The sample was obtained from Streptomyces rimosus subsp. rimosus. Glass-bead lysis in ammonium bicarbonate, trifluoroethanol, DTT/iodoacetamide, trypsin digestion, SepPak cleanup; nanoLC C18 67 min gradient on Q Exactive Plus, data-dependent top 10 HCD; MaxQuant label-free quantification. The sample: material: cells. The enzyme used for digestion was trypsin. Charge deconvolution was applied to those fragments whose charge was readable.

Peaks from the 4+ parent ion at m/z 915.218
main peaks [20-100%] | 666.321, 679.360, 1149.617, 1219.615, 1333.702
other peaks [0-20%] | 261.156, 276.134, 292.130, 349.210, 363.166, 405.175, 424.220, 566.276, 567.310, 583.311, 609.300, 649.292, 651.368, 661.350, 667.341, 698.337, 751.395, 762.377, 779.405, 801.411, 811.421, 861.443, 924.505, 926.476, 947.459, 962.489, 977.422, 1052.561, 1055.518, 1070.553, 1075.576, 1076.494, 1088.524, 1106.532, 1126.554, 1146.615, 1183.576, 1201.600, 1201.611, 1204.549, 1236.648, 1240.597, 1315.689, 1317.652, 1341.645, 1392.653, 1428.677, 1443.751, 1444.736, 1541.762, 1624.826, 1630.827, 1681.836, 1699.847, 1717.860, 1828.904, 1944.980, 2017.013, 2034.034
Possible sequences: {"MSLPHIPEGGSIINTTSVQAYQPSPQLLDYATTK": "probable"}
Modified residues: none
Molecular formula: C162H257N41O53S
Intensity explained: 61%
Bonds covered: 14 of 33
From protein: Oxidoreductase YghA (yghA, A0ABY3ZC41)
Protein's organism: Streptomyces rimosus
Fragment assignments: 292.130: YQ internal, 349.210: y_3, 363.166: QAY internal, 566.276: b_5, 567.310: PQLLD internal, 583.311: y_5, 651.368: a_6, 661.350: b_6-H2O, 679.360: b_6, 698.337: y_6, 811.421: y_7, 924.505: y_8, 1052.561: y_9, 1088.524: b_11-H2O, 1106.532: b_11, 1149.617: y_10, 1201.600: b_12-H2O, 1219.615: b_12, 1236.648: y_11, 1315.689: y_12-H2O, 1333.702: y_12, 1443.751: y_13-H2O, 1444.736: y_13-NH3, 1624.826: y_14, 1630.827: b_16-H2O, 1717.860: b_17-H2O, 1944.980: b_19-H2O, 2017.013: b_20-NH3, 2034.034: b_20